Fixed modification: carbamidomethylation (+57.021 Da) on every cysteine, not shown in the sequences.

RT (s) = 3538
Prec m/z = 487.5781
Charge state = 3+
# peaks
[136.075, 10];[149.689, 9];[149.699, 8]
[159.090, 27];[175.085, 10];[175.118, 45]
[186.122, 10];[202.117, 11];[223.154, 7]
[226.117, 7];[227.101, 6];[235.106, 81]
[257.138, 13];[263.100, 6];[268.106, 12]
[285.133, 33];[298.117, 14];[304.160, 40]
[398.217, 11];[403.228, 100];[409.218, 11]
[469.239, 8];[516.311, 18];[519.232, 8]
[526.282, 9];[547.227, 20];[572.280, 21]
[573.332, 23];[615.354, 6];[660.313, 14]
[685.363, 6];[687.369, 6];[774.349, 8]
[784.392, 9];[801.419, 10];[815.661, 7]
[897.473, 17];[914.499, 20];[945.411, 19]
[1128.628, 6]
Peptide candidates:
#1 DFFHINNGLVER: high
Modified residues: none; Precursor error: -5.7 ppm; Intensity explained: 74%; Backbone bonds with an ion: 10 of 11; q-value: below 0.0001; Neutral mass: 1459.712 Da; Order taken from the database: D1-F2
Assignments: 403.228 (y3); 235.106 (a2); 175.118 (y1); 304.160 (y2); 285.133 (int. FH); 573.332 (y5); 547.227 (b4); 914.499 (y8); 945.411 (b8); 516.311 (y4); 897.473 (y8-NH3); 660.313 (b5); 257.138 (int. FH-CO); 202.117 (y3++); 398.217 (int. FHI); 801.419 (y7); 784.392 (y7-NH3); 526.282 (y9++); 519.232 (a4); 774.349 (b6); 263.100 (b2); 687.369 (y6)

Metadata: The digesting enzyme was trypsin. Spectra from Orbitrap Fusion Lumos, fragmentation method HCD.